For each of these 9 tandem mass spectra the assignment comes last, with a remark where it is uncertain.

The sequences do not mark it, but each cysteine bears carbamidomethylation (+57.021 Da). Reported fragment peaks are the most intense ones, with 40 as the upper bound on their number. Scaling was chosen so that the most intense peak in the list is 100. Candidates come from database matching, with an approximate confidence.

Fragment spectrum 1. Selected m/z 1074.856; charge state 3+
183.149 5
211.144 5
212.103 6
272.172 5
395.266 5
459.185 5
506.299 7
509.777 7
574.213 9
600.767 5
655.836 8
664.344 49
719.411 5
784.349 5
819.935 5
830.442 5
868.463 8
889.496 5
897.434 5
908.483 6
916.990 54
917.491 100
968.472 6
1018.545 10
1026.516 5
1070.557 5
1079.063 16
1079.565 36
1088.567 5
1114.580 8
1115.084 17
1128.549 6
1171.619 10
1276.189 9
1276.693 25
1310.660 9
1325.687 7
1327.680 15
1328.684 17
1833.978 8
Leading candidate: none found

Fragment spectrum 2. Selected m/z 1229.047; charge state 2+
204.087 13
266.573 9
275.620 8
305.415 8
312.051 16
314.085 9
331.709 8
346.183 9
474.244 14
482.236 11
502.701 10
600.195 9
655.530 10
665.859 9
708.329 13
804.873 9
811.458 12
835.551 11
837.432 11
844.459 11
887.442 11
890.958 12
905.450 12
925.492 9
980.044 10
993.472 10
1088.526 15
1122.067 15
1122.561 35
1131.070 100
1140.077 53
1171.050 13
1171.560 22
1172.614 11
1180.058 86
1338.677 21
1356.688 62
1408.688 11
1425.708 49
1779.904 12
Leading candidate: no reliable match

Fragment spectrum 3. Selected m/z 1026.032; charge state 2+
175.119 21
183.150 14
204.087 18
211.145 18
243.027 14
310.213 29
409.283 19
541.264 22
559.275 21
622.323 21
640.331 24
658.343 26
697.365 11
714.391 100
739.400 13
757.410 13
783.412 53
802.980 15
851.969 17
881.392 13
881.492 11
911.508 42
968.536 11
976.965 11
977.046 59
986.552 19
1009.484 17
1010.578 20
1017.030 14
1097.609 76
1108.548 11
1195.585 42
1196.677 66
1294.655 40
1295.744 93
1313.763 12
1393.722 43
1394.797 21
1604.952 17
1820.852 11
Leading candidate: SSSSPLVVVSVKS(ph)PNQSLR [very strong]
Bond coverage: 10 of 18
Ions assigned: 175.119 = y1; 183.150 = int PL-CO; 211.145 = int PL; 310.213 = int PLV; 409.283 = int PLVV; 541.264 = b6-H2O; 559.275 = b6; 640.331 = b7-H2O; 658.343 = b7; 697.365 = y12++; 714.391 = y6; 739.400 = b8-H2O; 757.410 = b8; 783.412 = y7-H3PO4; 802.980 = y15-H3PO4++; 851.969 = y15++; 881.392 = y7; 911.508 = y8-H3PO4; 977.046 = precursor-H3PO4++; 1009.484 = y8; 1010.578 = y9-H3PO4; 1017.030 = precursor-H2O++; 1097.609 = y10-H3PO4; 1108.548 = y9; 1195.585 = y10; 1196.677 = y11-H3PO4; 1294.655 = y11; 1295.744 = y12-H3PO4; 1393.722 = y12; 1604.952 = y15-H3PO4

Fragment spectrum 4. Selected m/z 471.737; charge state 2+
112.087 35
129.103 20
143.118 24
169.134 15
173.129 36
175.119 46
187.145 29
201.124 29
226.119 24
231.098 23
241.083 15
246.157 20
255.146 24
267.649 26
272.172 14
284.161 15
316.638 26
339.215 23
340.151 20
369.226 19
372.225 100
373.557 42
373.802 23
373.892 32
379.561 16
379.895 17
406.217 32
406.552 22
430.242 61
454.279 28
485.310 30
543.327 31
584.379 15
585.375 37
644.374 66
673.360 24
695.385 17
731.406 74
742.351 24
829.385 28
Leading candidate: ISTIS(ph)SVR [moderate]; else ISTISS(ph)VR [very weak]
Positional isomers that this scan does not fully resolve.
Ions assigned (best match): 112.087 = R-NH3 immonium; 173.129 = a2; 175.119 = y1; 201.124 = b2; 272.172 = y5-H3PO4++; 284.161 = b3-H2O; 430.242 = y4-H3PO4; 543.327 = y5-H3PO4; 644.374 = y6-H3PO4; 731.406 = y7-H3PO4; 742.351 = y6; 829.385 = y7

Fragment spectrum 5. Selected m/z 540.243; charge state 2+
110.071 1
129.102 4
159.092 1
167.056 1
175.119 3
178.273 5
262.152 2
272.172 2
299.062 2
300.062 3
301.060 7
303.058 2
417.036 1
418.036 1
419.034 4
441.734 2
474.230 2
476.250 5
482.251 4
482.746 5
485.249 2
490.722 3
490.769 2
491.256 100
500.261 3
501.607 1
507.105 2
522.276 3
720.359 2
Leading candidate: none found

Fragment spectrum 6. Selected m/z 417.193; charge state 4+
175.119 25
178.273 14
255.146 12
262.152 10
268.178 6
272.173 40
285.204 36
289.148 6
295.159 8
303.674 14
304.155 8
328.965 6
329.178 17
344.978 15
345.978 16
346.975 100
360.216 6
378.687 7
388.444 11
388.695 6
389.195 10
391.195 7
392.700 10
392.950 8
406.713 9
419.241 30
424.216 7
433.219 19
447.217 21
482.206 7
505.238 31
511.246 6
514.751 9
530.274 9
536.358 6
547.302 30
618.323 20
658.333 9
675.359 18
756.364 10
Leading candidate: RKS(ph)GETDHQQFPR [strong]; else RKSGET(ph)DHQQFPR [very weak]
Positional isomers that this scan does not fully resolve.
Bond coverage: 8 of 12
Ions assigned (best match): 175.119 = y1; 255.146 = y2-NH3; 268.178 = b2-NH3; 272.173 = y2; 285.204 = b2; 378.687 = b7-H3PO4++; 392.700 = precursor-H3PO4++++; 392.950 = precursor-H3PO4++++ isotope; 406.713 = y6++; 419.241 = y3; 447.217 = b8-H3PO4++; 482.206 = int TDHQ; 511.246 = b9-H3PO4++; 514.751 = y8++; 530.274 = y4-NH3; 547.302 = y4; 658.333 = y5-NH3; 675.359 = y5; 756.364 = b7-H3PO4

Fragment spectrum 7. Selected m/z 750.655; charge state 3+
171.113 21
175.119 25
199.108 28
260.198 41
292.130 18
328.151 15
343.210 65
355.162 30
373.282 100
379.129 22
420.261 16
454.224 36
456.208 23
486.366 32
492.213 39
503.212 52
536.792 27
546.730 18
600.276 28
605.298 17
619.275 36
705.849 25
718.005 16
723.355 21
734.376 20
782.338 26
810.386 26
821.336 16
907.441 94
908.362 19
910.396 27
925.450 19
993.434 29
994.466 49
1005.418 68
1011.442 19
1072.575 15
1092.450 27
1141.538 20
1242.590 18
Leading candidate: TPEQYYQTFSPSSSHS(ph)PAR [moderate]; else TPEQYYQTFSPSSS(ph)HSPAR [very weak]; else TPEQYYQTFSPSS(ph)SHSPAR [very weak]
Positional isomers that this scan does not fully resolve.
Ions assigned (best match): 171.113 = a2; 175.119 = y1; 199.108 = b2; 292.130 = int QY; 328.151 = b3; 343.210 = y3; 355.162 = int PEQ; 454.224 = y9-H3PO4++; 456.208 = b4; 503.212 = y9++; 546.730 = y10++; 619.275 = b5; 718.005 = precursor-H3PO4+++; 723.355 = y7-H3PO4; 782.338 = b6; 810.386 = y8-H3PO4; 821.336 = y7; 907.441 = y9-H3PO4; 908.362 = y8; 910.396 = b7; 993.434 = b8-H2O; 994.466 = y10-H3PO4; 1005.418 = y9; 1011.442 = b8; 1092.450 = y10; 1141.538 = y11-H3PO4; 1242.590 = y12-H3PO4

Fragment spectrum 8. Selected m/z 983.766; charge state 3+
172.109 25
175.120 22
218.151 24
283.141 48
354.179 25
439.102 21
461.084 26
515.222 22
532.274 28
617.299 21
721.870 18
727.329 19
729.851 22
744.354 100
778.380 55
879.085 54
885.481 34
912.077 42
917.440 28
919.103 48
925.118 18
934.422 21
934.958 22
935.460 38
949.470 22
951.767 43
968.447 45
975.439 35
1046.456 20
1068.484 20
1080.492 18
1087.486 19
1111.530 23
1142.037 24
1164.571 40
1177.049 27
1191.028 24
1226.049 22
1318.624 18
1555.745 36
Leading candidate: no reliable match

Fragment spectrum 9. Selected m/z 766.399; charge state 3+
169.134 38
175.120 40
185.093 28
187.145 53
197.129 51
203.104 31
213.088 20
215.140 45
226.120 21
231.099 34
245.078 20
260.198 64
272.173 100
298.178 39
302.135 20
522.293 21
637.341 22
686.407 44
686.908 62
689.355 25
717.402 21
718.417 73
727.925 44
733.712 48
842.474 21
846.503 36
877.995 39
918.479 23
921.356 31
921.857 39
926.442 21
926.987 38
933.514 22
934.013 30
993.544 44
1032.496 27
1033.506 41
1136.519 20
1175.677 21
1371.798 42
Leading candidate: LTTEATQT(ph)PVSNKKPVFDLK [strong]
Bond coverage: 8 of 19
Ions assigned: 185.093 = int TT-H2O; 187.145 = a2; 197.129 = b2-H2O; 203.104 = int TT; 213.088 = int TE-H2O; 215.140 = b2; 231.099 = int TE; 260.198 = y2; 298.178 = b3-H2O; 302.135 = int TEA; 522.293 = y4; 686.407 = y12++; 686.908 = y12++ isotope; 718.417 = y6; 727.925 = y13-H3PO4++; 842.474 = y15-H3PO4++; 846.503 = y7; 877.995 = y16-H3PO4++; 918.479 = y16-NH3++; 926.987 = y16++; 1033.506 = y18-NH3++; 1175.677 = y10; 1371.798 = y12

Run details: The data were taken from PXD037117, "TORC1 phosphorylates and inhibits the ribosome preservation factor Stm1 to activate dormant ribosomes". The study's record names Saccharomyces cerevisiae and Homo sapiens. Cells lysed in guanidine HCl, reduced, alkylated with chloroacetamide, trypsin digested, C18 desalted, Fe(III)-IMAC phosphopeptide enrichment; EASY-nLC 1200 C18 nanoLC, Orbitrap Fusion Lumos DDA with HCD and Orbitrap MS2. Mass spectrometer: Orbitrap Fusion Lumos.